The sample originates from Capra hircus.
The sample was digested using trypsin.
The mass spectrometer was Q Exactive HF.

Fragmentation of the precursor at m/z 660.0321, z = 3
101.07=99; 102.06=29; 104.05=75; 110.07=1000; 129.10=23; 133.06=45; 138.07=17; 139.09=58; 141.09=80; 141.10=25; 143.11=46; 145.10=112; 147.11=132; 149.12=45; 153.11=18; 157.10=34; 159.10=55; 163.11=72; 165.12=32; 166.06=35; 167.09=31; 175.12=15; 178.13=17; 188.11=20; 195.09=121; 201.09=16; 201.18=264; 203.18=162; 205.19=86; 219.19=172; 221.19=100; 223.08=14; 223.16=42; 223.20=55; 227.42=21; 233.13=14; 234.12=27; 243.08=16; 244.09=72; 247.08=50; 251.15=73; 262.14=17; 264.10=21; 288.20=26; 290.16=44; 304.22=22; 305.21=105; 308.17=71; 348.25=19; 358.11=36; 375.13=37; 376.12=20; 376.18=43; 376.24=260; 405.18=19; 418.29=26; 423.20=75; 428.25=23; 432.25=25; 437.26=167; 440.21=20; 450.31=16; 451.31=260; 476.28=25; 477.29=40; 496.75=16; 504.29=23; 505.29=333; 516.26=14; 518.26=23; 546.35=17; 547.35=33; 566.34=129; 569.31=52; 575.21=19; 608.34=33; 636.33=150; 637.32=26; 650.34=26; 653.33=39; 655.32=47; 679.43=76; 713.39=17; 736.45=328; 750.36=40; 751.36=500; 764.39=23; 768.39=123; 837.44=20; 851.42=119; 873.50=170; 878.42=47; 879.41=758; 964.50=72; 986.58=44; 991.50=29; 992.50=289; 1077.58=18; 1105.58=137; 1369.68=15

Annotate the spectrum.
451.31 -> y1 | 566.34 -> y2 | 679.43 -> y3 | 736.45 -> y4 | 873.50 -> y5 | 437.26 -> y5²⁺ | 986.58 -> y6 | 376.24 -> b1 | 505.29 -> b2 | 636.33 -> b3 | 751.36 -> b4 | 879.41 -> b5 | 992.50 -> b6 | 1105.58 -> b7 | 650.34 -> b9²⁺ | 764.39 -> b11²⁺ | 428.25 -> y5-H2O²⁺ | 348.25 -> a1 | 477.29 -> a2 | 608.34 -> a3 | 851.42 -> a5 | 964.50 -> a6 | 167.09 -> int. HG-CO | 195.09 -> int. HG | 223.16 -> int. LH-CO | 244.09 -> int. DQ | 247.08 -> int. MD | 251.15 -> int. LH | 308.17 -> int. LHG | 358.11 -> int. EMD-H2O | 375.13 -> int. MDQ | 376.12 -> int. EMD | 423.20 -> int. HGLD | 101.07 -> Q immonium | 102.06 -> E immonium | 104.05 -> M immonium | 110.07 -> H immonium | 305.21 -> intact tag

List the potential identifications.
(+304.21)-AEMDQILHGLDK(+304.21)
Conf.: 0.99
Close rivals: none

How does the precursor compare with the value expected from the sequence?
The deviation from the calculated m/z of 660.0344 is -3.5 ppm.

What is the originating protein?
Argininosuccinate lyase (ASL, A0A8C2RL59), residues 58 to 69; number of other genes with the same peptide: 1.

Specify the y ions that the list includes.
y1, y2, y3, y4, y5 and y6.